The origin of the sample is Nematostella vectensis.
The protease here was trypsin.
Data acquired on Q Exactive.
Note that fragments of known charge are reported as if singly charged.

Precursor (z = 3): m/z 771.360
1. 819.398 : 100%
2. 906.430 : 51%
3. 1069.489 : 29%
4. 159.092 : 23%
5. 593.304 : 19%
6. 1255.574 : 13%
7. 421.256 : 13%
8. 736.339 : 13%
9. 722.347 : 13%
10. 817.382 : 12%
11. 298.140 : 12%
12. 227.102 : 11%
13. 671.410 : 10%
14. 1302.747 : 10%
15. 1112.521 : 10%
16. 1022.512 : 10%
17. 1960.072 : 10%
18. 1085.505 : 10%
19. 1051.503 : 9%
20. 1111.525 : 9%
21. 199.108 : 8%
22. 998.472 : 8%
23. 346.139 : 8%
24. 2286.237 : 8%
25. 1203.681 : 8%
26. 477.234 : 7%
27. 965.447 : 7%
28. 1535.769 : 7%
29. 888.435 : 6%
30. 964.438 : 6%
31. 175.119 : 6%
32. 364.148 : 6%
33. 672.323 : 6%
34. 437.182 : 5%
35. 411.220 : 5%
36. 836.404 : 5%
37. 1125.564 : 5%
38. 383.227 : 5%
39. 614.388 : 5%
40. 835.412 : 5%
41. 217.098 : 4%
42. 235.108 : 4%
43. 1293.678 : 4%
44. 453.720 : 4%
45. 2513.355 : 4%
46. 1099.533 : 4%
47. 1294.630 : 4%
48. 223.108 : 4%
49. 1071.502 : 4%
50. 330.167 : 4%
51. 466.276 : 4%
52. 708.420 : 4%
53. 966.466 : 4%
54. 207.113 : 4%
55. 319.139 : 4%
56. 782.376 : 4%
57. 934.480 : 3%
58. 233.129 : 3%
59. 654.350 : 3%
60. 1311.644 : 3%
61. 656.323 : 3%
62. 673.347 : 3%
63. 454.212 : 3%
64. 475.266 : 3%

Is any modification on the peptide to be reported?
No, none to report.

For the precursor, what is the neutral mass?
2311.058 Da; that is (m/z − 1.00728) times 3.

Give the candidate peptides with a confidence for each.
FSELVYNGFWYSPEGDFVR
Conf.: 0.99

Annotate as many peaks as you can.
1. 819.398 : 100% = y7
2. 906.430 : 51% = y8
3. 1069.489 : 29% = y9
4. 159.092 : 23% = Imm-W
5. 593.304 : 19% = y5
6. 1255.574 : 13% = y10
7. 421.256 : 13% = y3
8. 736.339 : 13% = ?
9. 722.347 : 13% = y6
10. 817.382 : 12% = ?
11. 298.140 : 12% = ?
12. 227.102 : 11% = int PE
13. 671.410 : 10% = ?
14. 1302.747 : 10% = ?
15. 1112.521 : 10% = ?
16. 1022.512 : 10% = ?
17. 1960.072 : 10% = ?
18. 1085.505 : 10% = ?
19. 1051.503 : 9% = ?
20. 1111.525 : 9% = ?
21. 199.108 : 8% = int PE-CO
22. 998.472 : 8% = ?
23. 346.139 : 8% = b3-H2O
24. 2286.237 : 8% = ?
25. 1203.681 : 8% = ?
26. 477.234 : 7% = b4
27. 965.447 : 7% = ?
28. 1535.769 : 7% = ?
29. 888.435 : 6% = ?
30. 964.438 : 6% = ?
31. 175.119 : 6% = y1
32. 364.148 : 6% = b3
33. 672.323 : 6% = ?
34. 437.182 : 5% = int WYS
35. 411.220 : 5% = ?
36. 836.404 : 5% = ?
37. 1125.564 : 5% = ?
38. 383.227 : 5% = ?
39. 614.388 : 5% = ?
40. 835.412 : 5% = ?
41. 217.098 : 4% = b2-H2O
42. 235.108 : 4% = b2
43. 1293.678 : 4% = ?
44. 453.720 : 4% = y8^2
45. 2513.355 : 4% = ?
46. 1099.533 : 4% = ?
47. 1294.630 : 4% = ?
48. 223.108 : 4% = ?
49. 1071.502 : 4% = ?
50. 330.167 : 4% = int SEL
51. 466.276 : 4% = ?
52. 708.420 : 4% = ?
53. 966.466 : 4% = ?
54. 207.113 : 4% = a2
55. 319.139 : 4% = int NGF
56. 782.376 : 4% = ?
57. 934.480 : 3% = ?
58. 233.129 : 3% = ?
59. 654.350 : 3% = ?
60. 1311.644 : 3% = ?
61. 656.323 : 3% = ?
62. 673.347 : 3% = ?
63. 454.212 : 3% = ?
64. 475.266 : 3% = ?

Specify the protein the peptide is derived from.
Argininosuccinate synthase (NEMVEDRAFT_v1g173898, A7SSL8), residues 320 to 338.